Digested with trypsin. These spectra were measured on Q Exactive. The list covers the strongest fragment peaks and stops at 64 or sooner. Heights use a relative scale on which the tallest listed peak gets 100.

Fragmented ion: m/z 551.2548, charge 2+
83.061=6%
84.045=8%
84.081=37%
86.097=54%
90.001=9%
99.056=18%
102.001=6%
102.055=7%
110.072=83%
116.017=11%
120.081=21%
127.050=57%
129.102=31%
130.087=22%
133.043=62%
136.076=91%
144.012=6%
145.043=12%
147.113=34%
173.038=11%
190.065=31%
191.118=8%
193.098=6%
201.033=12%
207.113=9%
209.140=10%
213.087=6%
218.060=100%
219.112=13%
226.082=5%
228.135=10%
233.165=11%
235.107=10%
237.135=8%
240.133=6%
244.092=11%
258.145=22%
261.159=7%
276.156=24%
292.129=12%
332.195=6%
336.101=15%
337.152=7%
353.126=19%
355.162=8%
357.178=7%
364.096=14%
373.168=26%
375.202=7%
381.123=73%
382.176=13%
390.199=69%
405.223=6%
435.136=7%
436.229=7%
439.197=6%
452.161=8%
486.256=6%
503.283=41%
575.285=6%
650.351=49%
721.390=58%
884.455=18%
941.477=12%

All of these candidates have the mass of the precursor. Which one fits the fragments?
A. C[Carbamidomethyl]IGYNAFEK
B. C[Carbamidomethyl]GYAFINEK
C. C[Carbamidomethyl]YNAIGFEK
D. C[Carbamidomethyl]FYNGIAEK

Candidate B. b and y ions matched in the spectrum: 3 for A, 11 for B, 3 for C and 3 for D.

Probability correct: 99%
Identified fragments: 147.11 y1; 276.16 y2; 390.20 y3; 503.28 y4; 650.35 y5; 721.39 y6; 884.46 y7; 941.48 y8; 218.06 b2; 381.12 b3; 452.16 b4; 129.10 y1-H2O; 130.09 y1-NH3; 258.15 y2-H2O; 373.17 y3-NH3; 486.26 y4-NH3; 133.04 a1; 190.07 a2; 353.13 a3; 191.12 int(AF-CO); 207.11 int(YA-CO); 219.11 int(AF); 226.08 int(NE-H2O); 228.14 int(IN); 233.17 int(FI-CO); 235.11 int(YA); 244.09 int(NE); 261.16 int(FI); 292.13 int(GYA); 332.20 int(AFI); 357.18 int(INE); 375.20 int(FIN); 382.18 int(YAF); 439.20 int(GYAF); 84.05 imm E-H2O; 84.08 imm K-NH3; 86.10 imm L/I; 102.06 imm E; 120.08 imm F; 136.08 imm Y